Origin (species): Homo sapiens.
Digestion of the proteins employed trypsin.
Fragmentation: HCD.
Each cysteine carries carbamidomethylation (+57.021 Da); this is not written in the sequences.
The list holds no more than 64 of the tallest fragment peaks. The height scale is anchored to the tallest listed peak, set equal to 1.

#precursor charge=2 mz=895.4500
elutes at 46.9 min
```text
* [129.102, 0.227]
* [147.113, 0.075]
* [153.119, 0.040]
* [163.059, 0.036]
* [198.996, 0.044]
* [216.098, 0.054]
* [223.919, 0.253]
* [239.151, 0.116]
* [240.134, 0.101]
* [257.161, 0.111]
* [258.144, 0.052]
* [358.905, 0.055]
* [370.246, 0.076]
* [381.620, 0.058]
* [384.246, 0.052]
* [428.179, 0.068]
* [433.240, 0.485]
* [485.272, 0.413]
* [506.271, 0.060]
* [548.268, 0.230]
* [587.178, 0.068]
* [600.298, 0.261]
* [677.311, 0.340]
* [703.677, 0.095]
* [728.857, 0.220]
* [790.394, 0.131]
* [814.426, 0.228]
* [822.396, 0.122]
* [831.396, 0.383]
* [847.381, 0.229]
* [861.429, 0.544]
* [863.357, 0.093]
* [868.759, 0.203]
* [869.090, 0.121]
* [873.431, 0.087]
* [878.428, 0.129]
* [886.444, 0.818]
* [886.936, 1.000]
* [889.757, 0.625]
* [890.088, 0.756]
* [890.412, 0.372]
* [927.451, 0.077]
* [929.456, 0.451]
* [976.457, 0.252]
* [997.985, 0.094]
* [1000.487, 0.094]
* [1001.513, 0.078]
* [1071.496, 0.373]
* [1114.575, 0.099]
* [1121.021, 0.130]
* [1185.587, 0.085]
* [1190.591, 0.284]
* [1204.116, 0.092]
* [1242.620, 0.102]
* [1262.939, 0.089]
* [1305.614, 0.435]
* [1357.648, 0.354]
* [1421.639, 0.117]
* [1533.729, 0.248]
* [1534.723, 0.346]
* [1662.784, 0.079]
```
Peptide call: KQLN[Deamidated]DTLDAIEDGTQK
Confidence: 99%
Runners-up: -
Modified residues: deamidation on N4
Molecular formula: C74H124N20O31
Mass error: +6.3 ppm
Organism: Homo sapiens
Precursor neutral mass: 1788.885 Da
Residues whose order the peaks leave open: T6-L7, G13-Q15
What each peak is: y1-18 = 129.102 | y1 = 147.113 | b2-18 = 239.151 | b2-17 = 240.134 | b2 = 257.161 | y2-17 = 258.144 | b3 = 370.246 | y4 = 433.240 | b4 = 485.272 | y5 = 548.268 | b5 = 600.298 | y6 = 677.311 | y7 = 790.394 | b7 = 814.426 | b15^2 = 822.396 | y15^2 = 831.396 | y8 = 861.429 | prec-18^2 = 886.444 | prec-17^2 = 886.936 | b8 = 929.456 | y9 = 976.457 | b9 = 1000.487 | y11 = 1190.591 | b11 = 1242.620 | y12 = 1305.614 | b12 = 1357.648 | y14 = 1533.729 | y14 isotope = 1534.723